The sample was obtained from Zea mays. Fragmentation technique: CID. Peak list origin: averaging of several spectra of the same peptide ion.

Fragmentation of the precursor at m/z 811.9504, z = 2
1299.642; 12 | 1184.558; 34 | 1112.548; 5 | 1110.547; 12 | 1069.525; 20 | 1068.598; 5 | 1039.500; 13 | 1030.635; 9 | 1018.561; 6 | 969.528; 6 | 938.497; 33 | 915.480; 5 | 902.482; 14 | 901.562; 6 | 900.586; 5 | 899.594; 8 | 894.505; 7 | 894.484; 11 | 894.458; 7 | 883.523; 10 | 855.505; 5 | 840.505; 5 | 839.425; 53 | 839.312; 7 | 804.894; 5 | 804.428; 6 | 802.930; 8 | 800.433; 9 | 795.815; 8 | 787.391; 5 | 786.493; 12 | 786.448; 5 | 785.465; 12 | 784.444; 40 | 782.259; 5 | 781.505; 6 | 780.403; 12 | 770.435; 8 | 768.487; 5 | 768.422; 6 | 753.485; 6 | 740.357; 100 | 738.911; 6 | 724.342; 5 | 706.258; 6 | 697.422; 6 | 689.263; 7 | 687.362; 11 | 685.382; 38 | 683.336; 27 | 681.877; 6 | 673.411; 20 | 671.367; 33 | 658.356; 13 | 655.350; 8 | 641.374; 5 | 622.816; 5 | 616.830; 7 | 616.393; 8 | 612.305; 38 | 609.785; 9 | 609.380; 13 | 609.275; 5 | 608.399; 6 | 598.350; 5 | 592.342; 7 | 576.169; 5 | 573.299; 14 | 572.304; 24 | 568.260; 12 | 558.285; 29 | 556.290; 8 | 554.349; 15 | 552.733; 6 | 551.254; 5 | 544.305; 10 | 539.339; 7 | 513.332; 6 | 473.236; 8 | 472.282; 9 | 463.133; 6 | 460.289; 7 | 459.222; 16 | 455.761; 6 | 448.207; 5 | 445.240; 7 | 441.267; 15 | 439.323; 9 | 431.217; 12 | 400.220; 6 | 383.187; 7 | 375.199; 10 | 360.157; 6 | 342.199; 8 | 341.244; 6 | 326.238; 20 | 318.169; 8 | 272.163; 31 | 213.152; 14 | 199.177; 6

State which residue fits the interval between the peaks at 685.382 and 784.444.
Gap of 99.062 observed, consistent with residue mass 99.068 for valine (V).

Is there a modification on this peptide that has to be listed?
Nope.

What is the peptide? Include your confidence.
VIIIDMVVGAGPADPR
Assignment confidence: very high, 99%

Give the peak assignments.
y2 +PR 272.163
y6 612.305
y7 +A 683.336
y8 +G 740.357
y9 +V 839.425
y10 +V 938.497
y11 +M 1069.525
y12 +D 1184.558
b2 +VI 213.152
b3 +I 326.238
b4 +I 439.323
b5 +D 554.349
b6 +M 685.382
b7 +V 784.444
b8 +V 883.523
b11 +GAG 1068.598
precursor-H2O(2+) 802.930
internal IID 342.199
internal IDM 360.157
internal IDMV 459.222
internal IIDM 473.236

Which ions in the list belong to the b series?
b2, b3, b4, b5, b6, b7, b8 and b11.

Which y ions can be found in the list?
y2, y6, y7, y8, y9, y10, y11 and y12.

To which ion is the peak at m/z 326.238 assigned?
The identity of the m/z 326.238 peak is b3: the first 3 residues (VII), charge 1+.

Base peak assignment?
The peak at m/z 740.357 comes from y8, that is, the last 8 residues (GAGPADPR), charge 1+.